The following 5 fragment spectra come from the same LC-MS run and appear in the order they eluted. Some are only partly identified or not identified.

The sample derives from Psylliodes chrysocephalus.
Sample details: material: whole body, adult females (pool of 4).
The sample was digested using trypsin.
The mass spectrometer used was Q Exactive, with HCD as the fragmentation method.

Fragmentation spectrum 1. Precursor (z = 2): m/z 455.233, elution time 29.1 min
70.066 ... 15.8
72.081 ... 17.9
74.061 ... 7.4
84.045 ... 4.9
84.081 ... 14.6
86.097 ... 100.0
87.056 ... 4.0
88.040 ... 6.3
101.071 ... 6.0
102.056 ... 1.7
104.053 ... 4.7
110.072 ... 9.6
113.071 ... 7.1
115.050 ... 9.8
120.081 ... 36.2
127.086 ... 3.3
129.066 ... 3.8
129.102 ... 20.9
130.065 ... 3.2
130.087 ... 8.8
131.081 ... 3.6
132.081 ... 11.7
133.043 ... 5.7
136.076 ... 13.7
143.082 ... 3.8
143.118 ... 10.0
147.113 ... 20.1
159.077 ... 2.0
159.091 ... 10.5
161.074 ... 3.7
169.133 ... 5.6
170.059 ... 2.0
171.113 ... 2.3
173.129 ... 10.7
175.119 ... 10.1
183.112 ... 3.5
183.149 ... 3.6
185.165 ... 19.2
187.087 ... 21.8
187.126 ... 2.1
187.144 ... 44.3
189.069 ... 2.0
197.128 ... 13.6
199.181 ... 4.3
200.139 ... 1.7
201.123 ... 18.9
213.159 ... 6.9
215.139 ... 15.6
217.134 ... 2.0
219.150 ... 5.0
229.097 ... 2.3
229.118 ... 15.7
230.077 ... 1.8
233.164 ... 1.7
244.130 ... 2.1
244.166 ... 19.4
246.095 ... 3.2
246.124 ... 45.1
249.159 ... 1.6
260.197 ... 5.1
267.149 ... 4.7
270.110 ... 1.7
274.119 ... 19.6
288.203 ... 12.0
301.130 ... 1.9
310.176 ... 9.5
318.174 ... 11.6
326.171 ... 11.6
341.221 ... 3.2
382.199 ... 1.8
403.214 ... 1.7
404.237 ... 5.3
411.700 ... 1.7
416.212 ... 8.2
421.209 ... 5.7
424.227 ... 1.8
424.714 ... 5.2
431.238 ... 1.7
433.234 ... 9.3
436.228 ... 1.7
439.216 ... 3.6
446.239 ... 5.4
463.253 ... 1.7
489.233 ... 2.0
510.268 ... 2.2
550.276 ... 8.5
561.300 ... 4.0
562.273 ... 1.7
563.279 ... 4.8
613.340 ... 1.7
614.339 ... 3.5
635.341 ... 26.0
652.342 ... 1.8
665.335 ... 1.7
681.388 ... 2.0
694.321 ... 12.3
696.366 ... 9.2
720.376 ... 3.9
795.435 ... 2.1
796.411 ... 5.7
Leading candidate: SWPVEYK as its M+1 isotope (uncertain, 45%)
Observed mass: 908.451 Da (M+1 peak)
Peak assignments:
- 70.066: imm. P
- 72.081: imm. V
- 84.045: imm. E-H2O
- 84.081: imm. K-NH3
- 102.056: imm. E
- 129.102: y1-H2O+
- 130.087: y1-NH3+
- 136.076: imm. Y
- 147.113: y1+
- 159.091: imm. W
- 246.124: a2+
- 274.119: b2+
- 310.176: y2+
- 318.174: y5++
- 326.171: int. PVE
- 421.209: y3-H2O+
- 439.216: y3+
- 489.233: int. PVEY
- 635.341: y5+

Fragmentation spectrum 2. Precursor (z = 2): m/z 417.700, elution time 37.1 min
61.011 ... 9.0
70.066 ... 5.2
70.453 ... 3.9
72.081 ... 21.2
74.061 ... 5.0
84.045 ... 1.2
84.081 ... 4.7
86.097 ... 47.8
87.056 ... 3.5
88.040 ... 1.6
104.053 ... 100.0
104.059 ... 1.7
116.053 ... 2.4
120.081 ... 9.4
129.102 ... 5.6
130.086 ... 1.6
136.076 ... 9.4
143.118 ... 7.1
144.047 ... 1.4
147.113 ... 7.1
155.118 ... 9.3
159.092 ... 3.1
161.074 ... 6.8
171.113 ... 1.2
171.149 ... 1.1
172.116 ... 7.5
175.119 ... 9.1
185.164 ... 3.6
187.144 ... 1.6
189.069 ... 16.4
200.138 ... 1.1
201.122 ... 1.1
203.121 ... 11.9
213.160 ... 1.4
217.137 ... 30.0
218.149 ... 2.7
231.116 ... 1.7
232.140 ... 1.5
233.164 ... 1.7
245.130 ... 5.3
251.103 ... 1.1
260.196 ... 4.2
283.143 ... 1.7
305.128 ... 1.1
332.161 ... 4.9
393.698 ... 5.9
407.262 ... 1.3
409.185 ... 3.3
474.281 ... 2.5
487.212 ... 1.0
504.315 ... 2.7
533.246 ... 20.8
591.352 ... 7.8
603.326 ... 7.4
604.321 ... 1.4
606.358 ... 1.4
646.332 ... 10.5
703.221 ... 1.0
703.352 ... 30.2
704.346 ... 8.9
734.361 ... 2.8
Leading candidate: MGIN[-17.0265]GFGR (favoured, 65%)
Observed mass: 833.385 Da
Peak assignments:
- 86.097: imm. L/I
- 104.053: imm. M
- 120.081: imm. F
- 143.118: int. GI-CO
- 161.074: a2+
- 171.113: int. GI
- 175.119: y1+
- 189.069: b2+
- 232.140: y2+
- 409.185: prec-NH3++
- 533.246: y5+
- 646.332: y6+
- 703.352: y7+

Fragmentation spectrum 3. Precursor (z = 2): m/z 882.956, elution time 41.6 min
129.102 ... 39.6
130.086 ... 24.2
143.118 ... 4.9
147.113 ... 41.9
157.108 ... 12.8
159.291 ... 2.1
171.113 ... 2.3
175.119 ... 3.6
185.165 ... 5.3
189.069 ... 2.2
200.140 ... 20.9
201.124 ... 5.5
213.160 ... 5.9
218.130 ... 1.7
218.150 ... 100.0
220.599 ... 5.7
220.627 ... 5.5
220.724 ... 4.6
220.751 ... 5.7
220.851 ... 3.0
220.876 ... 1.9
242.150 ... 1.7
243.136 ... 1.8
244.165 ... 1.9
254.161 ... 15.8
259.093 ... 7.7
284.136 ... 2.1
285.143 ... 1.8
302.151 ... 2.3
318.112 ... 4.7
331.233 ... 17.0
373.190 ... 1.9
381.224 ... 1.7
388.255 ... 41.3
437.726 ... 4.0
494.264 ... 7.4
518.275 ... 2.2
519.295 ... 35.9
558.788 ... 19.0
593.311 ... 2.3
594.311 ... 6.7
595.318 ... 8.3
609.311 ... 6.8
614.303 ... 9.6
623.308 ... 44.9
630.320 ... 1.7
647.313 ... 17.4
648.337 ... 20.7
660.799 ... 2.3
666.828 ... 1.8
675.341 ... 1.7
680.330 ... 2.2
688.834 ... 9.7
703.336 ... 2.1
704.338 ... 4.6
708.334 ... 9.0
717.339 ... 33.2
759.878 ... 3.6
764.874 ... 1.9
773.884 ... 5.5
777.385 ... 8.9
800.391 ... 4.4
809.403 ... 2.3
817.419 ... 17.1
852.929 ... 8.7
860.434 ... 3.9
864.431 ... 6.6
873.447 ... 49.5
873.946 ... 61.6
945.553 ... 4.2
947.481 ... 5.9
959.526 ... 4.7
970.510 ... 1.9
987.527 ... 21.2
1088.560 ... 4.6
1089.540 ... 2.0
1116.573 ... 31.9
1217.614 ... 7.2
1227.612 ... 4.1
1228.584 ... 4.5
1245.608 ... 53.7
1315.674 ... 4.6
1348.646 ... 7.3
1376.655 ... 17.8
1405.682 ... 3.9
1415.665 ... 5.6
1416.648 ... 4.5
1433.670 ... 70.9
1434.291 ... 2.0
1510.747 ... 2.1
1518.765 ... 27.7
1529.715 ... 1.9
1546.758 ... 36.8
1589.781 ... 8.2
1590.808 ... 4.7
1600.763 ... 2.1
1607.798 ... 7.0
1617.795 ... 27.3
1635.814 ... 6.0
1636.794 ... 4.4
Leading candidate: RPYTEGLGLEEMGIAK as its M+1 isotope (secure, 99%)
Observed mass: 1763.897 Da (M+1 peak)
Stretches of unproven order: Y3-T4
Peak assignments:
- 129.102: y1-H2O+
- 130.086: y1-NH3+
- 143.118: int. GL-CO
- 147.113: y1+
- 171.113: int. GL
- 189.069: int. MG
- 200.140: y2-H2O+
- 201.124: y2-NH3+
- 218.150: y2+
- 242.150: int. GIA
- 243.136: int. LE
- 254.161: b2+
- 259.093: int. EE
- 302.151: int. MGI
- 318.112: int. EMG
- 331.233: y3+
- 373.190: int. MGIA
- 388.255: y4+
- 437.726: b8++
- 494.264: b9++
- 518.275: b4+
- 519.295: y5+
- 558.788: b10++
- 614.303: b11-H2O++
- 623.308: b11++
- 647.313: b5+
- 648.337: y6+
- 688.834: b12++
- 704.338: b6+
- 708.334: b13-H2O++
- 717.339: b13++
- 764.874: b14-H2O++
- 773.884: b14++
- 777.385: y7+
- 800.391: b7-NH3+
- 809.403: b15++
- 817.419: b7+
- 873.447: prec-H2O++
- 873.946: prec-NH3++
- 947.481: y9+
- 959.526: a9+
- 987.527: b9+
- 1116.573: b10+
- 1217.614: a11+
- 1227.612: b11-H2O+
- 1228.584: b11-NH3+
- 1245.608: b11+
- 1376.655: b12+
- 1405.682: a13+
- 1415.665: b13-H2O+
- 1416.648: b13-NH3+
- 1433.670: b13+
- 1510.747: y14+
- 1518.765: a14+
- 1529.715: b14-NH3+
- 1546.758: b14+
- 1589.781: y15-H2O+
- 1600.763: b15-NH3+
- 1607.798: y15+
- 1617.795: b15+

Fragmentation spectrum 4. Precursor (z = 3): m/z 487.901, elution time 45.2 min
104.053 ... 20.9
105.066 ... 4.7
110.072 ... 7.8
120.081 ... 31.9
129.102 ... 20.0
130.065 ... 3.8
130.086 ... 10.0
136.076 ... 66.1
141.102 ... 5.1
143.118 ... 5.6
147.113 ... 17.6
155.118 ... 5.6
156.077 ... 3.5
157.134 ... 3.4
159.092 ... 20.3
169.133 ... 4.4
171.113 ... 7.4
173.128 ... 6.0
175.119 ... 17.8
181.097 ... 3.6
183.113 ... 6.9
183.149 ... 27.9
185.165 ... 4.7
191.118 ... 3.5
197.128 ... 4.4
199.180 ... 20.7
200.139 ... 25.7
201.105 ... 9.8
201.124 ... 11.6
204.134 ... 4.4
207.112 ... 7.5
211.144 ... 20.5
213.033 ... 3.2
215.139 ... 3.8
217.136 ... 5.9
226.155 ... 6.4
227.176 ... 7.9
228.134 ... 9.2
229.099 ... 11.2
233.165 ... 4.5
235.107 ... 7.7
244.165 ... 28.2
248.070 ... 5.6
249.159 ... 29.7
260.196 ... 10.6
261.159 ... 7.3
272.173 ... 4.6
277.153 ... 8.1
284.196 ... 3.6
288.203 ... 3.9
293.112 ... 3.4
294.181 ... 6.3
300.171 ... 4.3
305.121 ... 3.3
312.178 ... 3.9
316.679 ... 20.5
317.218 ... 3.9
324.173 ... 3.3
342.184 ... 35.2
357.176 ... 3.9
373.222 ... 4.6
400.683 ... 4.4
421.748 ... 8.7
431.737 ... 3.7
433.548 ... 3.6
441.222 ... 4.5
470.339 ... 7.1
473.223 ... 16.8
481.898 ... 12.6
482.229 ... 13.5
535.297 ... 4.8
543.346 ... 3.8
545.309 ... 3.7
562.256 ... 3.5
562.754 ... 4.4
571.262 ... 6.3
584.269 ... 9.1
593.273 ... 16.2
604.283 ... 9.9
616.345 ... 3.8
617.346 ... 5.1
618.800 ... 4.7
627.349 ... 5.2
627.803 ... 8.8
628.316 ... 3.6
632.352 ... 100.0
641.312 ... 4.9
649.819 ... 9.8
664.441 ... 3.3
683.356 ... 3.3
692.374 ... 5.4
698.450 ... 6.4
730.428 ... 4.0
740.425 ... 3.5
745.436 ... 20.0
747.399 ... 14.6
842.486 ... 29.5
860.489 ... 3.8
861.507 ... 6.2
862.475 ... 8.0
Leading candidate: no peptide assigned
Observed mass: 1460.681 Da

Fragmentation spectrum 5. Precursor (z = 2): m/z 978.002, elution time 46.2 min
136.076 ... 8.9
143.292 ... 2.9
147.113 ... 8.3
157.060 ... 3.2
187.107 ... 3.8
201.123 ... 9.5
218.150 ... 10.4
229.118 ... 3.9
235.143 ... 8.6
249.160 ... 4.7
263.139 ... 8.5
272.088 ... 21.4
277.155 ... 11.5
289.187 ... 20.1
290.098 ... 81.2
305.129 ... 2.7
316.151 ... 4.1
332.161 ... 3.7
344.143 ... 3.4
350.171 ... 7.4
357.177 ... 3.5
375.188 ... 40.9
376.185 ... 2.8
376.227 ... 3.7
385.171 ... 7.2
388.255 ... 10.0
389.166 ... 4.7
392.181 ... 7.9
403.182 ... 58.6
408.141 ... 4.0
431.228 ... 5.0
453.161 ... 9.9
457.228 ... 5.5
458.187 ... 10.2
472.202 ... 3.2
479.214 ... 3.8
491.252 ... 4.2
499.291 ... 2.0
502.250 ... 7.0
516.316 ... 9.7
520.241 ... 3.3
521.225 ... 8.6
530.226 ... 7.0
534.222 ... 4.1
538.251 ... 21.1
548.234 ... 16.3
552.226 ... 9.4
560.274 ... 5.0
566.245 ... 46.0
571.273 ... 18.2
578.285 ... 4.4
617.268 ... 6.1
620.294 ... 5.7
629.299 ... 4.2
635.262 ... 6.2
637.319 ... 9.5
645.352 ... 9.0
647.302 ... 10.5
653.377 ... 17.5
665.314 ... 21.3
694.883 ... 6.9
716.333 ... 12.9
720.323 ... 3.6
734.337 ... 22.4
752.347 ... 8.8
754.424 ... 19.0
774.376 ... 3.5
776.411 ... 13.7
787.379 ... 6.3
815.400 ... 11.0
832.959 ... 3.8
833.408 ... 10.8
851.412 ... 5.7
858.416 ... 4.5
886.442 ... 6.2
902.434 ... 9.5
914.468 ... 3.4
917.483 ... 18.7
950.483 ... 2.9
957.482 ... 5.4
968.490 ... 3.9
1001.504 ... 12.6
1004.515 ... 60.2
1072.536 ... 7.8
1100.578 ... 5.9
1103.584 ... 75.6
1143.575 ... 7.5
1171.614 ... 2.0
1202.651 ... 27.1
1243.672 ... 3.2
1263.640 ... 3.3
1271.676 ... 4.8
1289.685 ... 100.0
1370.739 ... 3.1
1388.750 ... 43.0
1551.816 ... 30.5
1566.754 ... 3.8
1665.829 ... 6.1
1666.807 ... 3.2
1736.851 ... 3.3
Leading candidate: SSDIYVSVVSYTHQVAAK as its M+1 isotope (secure, 99%)
Observed mass: 1953.989 Da (M+1 peak)
Stretches of unproven order: S1-D3
Peak assignments:
- 136.076: imm. Y
- 147.113: y1+
- 157.060: b2-H2O+
- 187.107: int. VS
- 201.123: y2-NH3+
- 218.150: y2+
- 229.118: int. DI
- 235.143: int. YV-CO
- 249.160: int. IY-CO
- 263.139: int. YV
- 272.088: b3-H2O+
- 277.155: int. IY
- 289.187: y3+
- 290.098: b3+
- 316.151: int. SDI
- 332.161: int. YVS-H2O
- 350.171: int. YVS
- 375.188: a4+
- 385.171: b4-H2O+
- 388.255: y4+
- 392.181: int. DIY
- 403.182: b4+
- 479.214: int. SDIY
- 491.252: int. DIYV
- 499.291: y5-NH3+
- 516.316: y5+
- 538.251: a5+
- 548.234: b5-H2O+
- 566.245: b5+
- 637.319: a6+
- 645.352: y12++
- 647.302: b6-H2O+
- 653.377: y6+
- 665.314: b6+
- 694.883: y13++
- 734.337: b7-H2O+
- 752.347: b7+
- 754.424: y7+
- 776.411: y14++
- 832.959: y15++
- 833.408: b15++
- 851.412: b8+
- 917.483: y8+
- 950.483: b9+
- 968.490: prec-H2O++
- 1004.515: y9+
- 1103.584: y10+
- 1202.651: y11+
- 1271.676: y12-H2O+
- 1289.685: y12+
- 1370.739: y13-H2O+
- 1388.750: y13+
- 1551.816: y14+
- 1566.754: b14+
- 1736.851: b16+